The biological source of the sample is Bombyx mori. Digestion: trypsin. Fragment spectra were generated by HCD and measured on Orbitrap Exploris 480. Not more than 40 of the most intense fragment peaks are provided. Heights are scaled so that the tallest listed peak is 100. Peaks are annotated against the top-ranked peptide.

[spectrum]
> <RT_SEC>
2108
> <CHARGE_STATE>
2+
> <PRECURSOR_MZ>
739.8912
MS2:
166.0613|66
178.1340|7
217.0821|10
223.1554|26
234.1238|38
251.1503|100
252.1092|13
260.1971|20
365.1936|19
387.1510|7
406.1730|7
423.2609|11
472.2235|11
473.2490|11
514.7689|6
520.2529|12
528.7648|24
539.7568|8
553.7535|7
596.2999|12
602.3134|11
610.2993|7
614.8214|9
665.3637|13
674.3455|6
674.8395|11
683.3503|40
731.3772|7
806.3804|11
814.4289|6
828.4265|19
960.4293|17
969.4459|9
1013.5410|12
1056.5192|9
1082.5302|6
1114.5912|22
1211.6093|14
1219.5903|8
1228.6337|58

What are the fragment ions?
251.1503 b2, 1228.6337 y9, 683.3503 y10^2+, 223.1554 a2, 528.7648 b8^2+, 1114.5912 y8, 260.1971 y2, 365.1936 b3, 828.4265 y6, 1211.6093 y9-17, 252.1092 int(HN), 665.3637 y5, 1013.5410 y7, 520.2529 b8-17^2+, 423.2609 y3, 674.8395 y10-17^2+, 1056.5192 b8, 614.8214 y9^2+, 1219.5903 b9, 731.3772 precursor-17^2+, 406.1730 int(YNQ), 610.2993 b9^2+, 674.3455 y10-18^2+, 814.4289 b6

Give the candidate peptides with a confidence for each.
IHNTK[Carbamidomethyl]YNQYLK [high]